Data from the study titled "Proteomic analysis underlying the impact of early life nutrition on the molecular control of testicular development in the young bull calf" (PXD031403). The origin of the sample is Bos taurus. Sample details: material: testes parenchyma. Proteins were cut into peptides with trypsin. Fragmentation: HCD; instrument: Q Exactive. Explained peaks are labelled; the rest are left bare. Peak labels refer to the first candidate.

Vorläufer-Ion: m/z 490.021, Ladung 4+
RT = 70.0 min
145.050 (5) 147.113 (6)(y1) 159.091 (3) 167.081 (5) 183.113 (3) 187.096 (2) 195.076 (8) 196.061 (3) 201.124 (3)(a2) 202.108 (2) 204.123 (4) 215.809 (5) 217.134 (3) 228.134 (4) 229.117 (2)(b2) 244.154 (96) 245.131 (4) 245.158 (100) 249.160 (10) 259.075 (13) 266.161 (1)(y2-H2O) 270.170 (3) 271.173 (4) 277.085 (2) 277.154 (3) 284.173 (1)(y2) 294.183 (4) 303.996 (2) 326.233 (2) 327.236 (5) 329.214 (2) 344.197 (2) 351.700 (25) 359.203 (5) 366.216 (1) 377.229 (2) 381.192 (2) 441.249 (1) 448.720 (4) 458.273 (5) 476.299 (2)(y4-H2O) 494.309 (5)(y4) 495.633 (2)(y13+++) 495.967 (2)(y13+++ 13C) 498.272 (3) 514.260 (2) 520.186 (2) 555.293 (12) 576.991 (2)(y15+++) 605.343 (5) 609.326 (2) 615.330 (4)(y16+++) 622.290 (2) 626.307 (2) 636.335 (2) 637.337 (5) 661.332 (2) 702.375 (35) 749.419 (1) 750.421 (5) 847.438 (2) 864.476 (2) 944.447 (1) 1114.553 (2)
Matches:
#1 LDEDFRPLALGHVPLHK, good
PTMs: none
Calculated mass: 1956.0581 Da
Explained intensity: 6%
Bond coverage: 6 of 16
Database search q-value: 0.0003
Protein match: Lactoperoxidase (PXDN, A0A3Q1LMN6)
Protein's organism: Bos taurus
Residues the ladder does not order: E3-D4, F5-V13, P14-L15